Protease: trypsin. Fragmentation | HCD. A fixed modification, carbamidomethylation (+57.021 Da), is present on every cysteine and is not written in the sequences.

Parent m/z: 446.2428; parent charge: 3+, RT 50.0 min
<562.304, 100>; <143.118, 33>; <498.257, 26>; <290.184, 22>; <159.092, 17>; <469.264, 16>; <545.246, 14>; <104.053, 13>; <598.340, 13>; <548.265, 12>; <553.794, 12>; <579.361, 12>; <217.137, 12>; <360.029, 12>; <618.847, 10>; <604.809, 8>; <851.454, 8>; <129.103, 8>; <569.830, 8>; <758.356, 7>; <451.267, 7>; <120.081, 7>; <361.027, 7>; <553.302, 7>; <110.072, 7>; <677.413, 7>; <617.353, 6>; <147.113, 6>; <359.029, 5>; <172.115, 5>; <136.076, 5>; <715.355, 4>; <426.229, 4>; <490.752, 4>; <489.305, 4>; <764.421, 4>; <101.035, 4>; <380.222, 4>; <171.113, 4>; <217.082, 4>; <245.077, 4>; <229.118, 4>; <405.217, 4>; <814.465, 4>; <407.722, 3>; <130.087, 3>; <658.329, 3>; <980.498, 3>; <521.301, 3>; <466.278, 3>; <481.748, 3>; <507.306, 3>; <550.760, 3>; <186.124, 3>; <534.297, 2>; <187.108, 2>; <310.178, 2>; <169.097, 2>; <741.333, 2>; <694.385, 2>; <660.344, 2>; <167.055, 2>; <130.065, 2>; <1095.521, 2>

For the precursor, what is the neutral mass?
By the relation M = (m/z − 1.00728) × 3, M is 1335.707 Da.

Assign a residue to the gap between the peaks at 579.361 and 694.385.
The gap comes to 115.024. The residue that fits is aspartate (D), residue mass 115.027.

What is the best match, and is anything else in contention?
[Carbamyl]-GIWSRDIRYK
Posterior probability: 99%
Competing matches: n/a

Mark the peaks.
101.035 (b1); 129.103 (y1-H2O); 130.087 (y1-NH3); 136.076 (imm. Y); 147.113 (y1); 159.092 (imm. W); 186.124 (a2); 229.118 (int DI); 290.184 (y4(2+)); 310.178 (y2); 466.278 (y3); 469.264 (y7(2+)); 545.246 (int WSRD); 553.302 (y8-H2O(2+)); 553.794 (y8-NH3(2+)); 562.304 (y8(2+)); 579.361 (y4); 618.847 (y9(2+)); 694.385 (y5); 741.333 (b6-NH3); 758.356 (b6)

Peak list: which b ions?
b1 and b6.